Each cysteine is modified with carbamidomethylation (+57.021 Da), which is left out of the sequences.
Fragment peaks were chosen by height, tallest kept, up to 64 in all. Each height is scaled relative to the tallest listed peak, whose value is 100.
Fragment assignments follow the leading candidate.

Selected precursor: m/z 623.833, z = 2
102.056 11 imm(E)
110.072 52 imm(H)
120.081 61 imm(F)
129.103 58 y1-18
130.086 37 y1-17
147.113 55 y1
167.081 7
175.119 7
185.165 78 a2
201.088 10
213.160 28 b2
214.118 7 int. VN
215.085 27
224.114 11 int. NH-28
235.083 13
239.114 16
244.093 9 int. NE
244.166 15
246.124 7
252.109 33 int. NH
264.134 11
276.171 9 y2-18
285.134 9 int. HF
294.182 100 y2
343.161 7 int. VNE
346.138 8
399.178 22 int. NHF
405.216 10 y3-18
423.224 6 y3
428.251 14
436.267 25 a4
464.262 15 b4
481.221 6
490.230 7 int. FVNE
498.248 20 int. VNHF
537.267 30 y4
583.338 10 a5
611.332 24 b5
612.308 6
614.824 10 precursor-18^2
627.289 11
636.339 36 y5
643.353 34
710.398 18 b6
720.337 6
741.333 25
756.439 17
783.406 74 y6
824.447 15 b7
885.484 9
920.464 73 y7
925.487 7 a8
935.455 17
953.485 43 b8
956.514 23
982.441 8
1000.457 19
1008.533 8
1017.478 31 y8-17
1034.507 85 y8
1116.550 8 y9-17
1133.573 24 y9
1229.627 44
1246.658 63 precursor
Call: LVNHFVNEFK
Estimated probability: 99%
Modified residues: none
Formula: C59H87N15O15
Monoisotopic mass: 1245.6506 Da
Matched intensity: 77%
From protein: Hsp70-like protein (BJF96_g302, A0A2J8E5I6)
Location: 238-247
Residues whose order the peaks leave open: none

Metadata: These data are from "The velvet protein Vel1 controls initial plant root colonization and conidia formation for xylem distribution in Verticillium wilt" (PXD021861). Origin (species): Verticillium dahliae JR2. Conditions of this sample: strain: JR2; material: mycelium; medium: potato dextrose medium; time: 72 h growth; extract: GFP-Trap affinity pull-down. The protein sample was treated with trypsin for digestion. Acquisition was done on Q Exactive HF. Charge deconvolution was applied to those fragments whose charge was readable.